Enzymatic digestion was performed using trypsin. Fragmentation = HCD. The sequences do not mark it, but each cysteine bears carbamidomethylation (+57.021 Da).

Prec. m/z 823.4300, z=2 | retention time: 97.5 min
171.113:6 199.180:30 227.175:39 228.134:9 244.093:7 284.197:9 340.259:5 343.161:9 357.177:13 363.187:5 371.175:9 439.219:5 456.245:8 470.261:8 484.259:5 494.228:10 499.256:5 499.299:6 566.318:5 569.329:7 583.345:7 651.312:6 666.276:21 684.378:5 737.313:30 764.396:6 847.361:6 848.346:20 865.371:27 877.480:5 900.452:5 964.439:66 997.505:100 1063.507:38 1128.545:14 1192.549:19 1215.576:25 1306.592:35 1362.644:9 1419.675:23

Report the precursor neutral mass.
Evaluating 2 × (m/z − 1.00728) gives 1644.845 Da.

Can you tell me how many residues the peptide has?
The peptide has 15 residues.

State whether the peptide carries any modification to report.
Nope.

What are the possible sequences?
ILLNEVVQAGDMTDK
How sure: 99%
Next best: -

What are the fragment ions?
a2 199.180 | b2 227.175 | int. LN 228.134 | int. NE 244.093 | b3 340.259 | int. NEV 343.161 | int. LNE 357.177 | y3 363.187 | int. LNEV 456.245 | int. LLNE 470.261 | y4 494.228 | b5-NH3 566.318 | b5 583.345 | y6 666.276 | y7 737.313 | y8-H2O 847.361 | y8-NH3 848.346 | y8 865.371 | y9 964.439 | y10 1063.507 | y11 1192.549 | y12 1306.592 | y13 1419.675

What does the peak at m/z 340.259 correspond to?
Identity of m/z 340.259: b3 - the first 3 residues (ILL), charge 1+.

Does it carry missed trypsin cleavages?
Missed cleavages: none.

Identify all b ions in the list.
b2, b3 and b5.